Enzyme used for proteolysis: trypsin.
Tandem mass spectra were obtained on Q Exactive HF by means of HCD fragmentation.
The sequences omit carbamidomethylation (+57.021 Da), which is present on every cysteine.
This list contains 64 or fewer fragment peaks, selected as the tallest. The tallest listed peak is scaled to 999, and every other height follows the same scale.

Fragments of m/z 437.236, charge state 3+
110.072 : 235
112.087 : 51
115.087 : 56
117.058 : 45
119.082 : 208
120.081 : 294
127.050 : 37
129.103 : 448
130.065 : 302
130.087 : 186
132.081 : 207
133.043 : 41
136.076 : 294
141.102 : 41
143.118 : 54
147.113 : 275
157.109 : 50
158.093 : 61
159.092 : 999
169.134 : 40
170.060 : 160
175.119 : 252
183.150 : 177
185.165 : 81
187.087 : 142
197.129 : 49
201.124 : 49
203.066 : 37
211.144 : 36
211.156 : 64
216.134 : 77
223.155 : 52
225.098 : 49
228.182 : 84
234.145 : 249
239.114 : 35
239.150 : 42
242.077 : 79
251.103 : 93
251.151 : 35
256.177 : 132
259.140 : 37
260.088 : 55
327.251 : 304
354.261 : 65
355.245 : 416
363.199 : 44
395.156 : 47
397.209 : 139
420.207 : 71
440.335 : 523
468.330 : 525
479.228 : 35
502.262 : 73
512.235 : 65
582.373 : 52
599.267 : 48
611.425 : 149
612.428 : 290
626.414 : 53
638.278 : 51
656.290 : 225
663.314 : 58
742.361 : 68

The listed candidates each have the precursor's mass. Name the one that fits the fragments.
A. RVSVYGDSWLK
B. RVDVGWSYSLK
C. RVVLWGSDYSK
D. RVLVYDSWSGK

Option: C; peptide: RVVLWGSDYSK. The b and y ions that match come to 2 for A, 2 for B, 9 for C and 3 for D.

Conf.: very strong, 99%
What each peak is: {"y1": 147.113, "y2": 234.145, "y3": 397.209, "y4": 512.235, "y5": 599.267, "y6": 656.290, "b2": 256.177, "b3": 355.245, "b4": 468.330, "y1-H2O": 129.103, "y1-NH3": 130.087, "y2-H2O": 216.134, "y6-H2O": 638.278, "b2-NH3": 239.150, "b2-NH3++": 120.081, "a2": 228.182, "a3": 327.251, "a4": 440.335, "SD internal": 203.066, "GSD-H2O internal": 242.077, "YS internal": 251.103, "GSD internal": 260.088, "immonium R-NH3": 112.087, "immonium Y": 136.076, "immonium W": 159.092}